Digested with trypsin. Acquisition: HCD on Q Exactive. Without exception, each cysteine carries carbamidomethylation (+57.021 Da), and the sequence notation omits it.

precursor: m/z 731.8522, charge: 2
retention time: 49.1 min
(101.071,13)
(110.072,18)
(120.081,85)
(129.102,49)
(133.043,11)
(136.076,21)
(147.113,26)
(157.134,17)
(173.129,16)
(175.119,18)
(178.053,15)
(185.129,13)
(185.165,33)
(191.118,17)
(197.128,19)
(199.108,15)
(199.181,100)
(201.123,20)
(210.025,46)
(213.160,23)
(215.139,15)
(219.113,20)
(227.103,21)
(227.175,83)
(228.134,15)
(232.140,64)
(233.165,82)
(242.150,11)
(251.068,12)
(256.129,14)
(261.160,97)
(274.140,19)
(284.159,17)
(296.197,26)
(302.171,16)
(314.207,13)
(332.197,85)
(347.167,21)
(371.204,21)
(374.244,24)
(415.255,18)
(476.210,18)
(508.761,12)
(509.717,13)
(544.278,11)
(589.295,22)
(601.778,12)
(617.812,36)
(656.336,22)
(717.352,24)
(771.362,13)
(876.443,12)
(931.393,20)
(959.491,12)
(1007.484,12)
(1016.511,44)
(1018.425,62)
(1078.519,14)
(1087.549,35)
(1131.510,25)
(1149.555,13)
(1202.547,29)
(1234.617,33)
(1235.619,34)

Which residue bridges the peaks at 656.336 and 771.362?
The spacing comes out at 115.026. That corresponds to aspartate (D), residue mass 115.027.

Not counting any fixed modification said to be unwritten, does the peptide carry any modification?
No modification to report.

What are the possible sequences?
LFALSCDGVESHK (near certain)

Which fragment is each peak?
- imm. H, 110.072
- imm. F, 120.081
- y1-H2O+, 129.102
- imm. C(cam), 133.043
- y1+, 147.113
- a2+, 233.165
- b2+, 261.160
- b3+, 332.197
- y3+, 371.204
- y9++, 509.717
- y11++, 601.778
- y6+, 656.336
- y7+, 771.362
- y8+, 931.393
- y9+, 1018.425
- y10+, 1131.510
- y11+, 1202.547

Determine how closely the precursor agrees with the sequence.
With a calculated m/z of 731.8534, the error comes to -1.6 ppm.

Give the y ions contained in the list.
y1, y3, y6, y7, y8, y9, y10 and y11.

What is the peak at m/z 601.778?
m/z 601.778 represents y11++, namely the last 11 residues (ALSCDGVESHK), charge 2+.

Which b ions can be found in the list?
b2 and b3.